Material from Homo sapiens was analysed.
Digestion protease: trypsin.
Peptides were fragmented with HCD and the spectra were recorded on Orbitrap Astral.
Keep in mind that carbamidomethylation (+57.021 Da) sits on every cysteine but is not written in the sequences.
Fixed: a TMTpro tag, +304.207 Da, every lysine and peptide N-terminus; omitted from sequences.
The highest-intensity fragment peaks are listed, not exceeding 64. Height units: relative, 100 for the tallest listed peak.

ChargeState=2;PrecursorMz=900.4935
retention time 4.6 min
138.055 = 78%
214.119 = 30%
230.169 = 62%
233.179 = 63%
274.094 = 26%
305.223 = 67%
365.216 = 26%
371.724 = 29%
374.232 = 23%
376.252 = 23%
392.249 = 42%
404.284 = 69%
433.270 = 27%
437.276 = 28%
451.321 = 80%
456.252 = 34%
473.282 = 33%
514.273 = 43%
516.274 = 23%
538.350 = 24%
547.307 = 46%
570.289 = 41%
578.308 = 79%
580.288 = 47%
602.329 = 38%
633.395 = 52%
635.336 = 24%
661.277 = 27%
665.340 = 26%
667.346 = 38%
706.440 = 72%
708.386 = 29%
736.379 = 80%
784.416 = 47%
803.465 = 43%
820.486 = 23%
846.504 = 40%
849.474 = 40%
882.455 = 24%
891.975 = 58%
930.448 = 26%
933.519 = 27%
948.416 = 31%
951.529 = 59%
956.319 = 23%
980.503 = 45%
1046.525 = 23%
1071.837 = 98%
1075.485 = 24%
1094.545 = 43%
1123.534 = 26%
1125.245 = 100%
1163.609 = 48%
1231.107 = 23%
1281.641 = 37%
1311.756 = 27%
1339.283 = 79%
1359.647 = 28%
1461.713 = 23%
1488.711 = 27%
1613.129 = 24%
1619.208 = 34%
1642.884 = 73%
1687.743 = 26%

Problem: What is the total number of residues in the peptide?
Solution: Residue count: 12.

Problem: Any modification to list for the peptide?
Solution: Nope.

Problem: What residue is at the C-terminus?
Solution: Lysine, K.

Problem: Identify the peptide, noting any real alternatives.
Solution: SADSAIMNPASK [0.99]

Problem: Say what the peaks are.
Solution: 451.321 (y1 +K), 538.350 (y2 +S), 706.440 (y4 +PA), 820.486 (y5 +N), 951.529 (y6 +M), 392.249 (b1 +S), 578.308 (b3 +AD), 665.340 (b4 +S), 736.379 (b5 +A), 849.474 (b6 +I), 980.503 (b7 +M), 1094.545 (b8 +N), 803.465 (y5-NH3), 933.519 (y6-H2O), 708.386 (a5), 891.975 (precursor-NH3²⁺)

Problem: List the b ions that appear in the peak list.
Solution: b1, b3, b4, b5, b6, b7 and b8.